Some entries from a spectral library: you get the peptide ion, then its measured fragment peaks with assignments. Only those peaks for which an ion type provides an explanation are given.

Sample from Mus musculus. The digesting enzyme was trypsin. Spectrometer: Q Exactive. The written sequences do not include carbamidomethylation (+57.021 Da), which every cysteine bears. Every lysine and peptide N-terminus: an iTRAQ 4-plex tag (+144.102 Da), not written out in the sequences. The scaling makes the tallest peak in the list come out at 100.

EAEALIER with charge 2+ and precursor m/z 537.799
102.055 13 imm E
145.108 49 whole tag
158.092 15 y1-NH3
175.119 100 y1
246.156 35 a1
274.152 26 b1
287.135 13 y2-NH3
474.233 22 b3
545.269 54 b4
601.368 29 y5
658.353 37 b5
730.410 18 y6
801.447 66 y7
Probability: 99%